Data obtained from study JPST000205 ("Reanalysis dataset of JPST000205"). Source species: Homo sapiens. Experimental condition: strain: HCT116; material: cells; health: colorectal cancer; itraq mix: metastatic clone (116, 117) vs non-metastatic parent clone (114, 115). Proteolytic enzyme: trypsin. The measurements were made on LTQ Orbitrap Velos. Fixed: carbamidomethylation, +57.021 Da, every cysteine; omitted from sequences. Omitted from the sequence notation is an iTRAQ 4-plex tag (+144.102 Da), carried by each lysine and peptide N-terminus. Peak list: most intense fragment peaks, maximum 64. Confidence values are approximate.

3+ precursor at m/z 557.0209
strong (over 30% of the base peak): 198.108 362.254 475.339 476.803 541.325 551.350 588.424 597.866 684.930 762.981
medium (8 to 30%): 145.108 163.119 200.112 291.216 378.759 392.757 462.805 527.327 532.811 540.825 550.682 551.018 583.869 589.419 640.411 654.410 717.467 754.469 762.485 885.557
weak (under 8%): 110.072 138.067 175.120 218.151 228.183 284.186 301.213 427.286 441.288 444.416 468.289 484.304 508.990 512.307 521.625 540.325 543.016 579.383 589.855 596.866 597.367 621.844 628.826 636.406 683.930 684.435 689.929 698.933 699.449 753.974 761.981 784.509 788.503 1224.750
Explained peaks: 291.216 -> y1 +K, 362.254 -> y2 +A, 475.339 -> y3 +I, 588.424 -> y4 +L, 717.467 -> y5 +E, 788.503 -> y6 +A, 885.557 -> y7 +P, 579.383 -> y8^2 +K, 636.406 -> y9^2 +N, 684.930 -> y10^2 +P, 301.213 -> b1 +R, 512.307 -> b3 +PN, 784.509 -> b4 +K, 392.757 -> b4^2, 441.288 -> b5^2 +P, 476.803 -> b6^2 +A, 541.325 -> b7^2 +E, 597.866 -> b8^2 +L, 654.410 -> b9^2 +I, 689.929 -> b10^2 +A, 468.289 -> b6-17^2, 532.811 -> b7-17^2, 551.018 -> parent-18^3, 551.350 -> parent-17^3, 484.304 -> int. PNK, 145.108 -> intact tag, 589.419 -> y4+i
Likeliest peptide: RPNKPAELIAK, secure
Mods: only the fixed ones
Chemical formula: C67[13C]9H133N20[15N]3O18
Theoretical neutral mass: 1668.0412 Da
Error: -0.2 ppm
Explained intensity: 62%
Bonds covered: 10 of 10
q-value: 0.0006
Order not fixed by the main ion series: none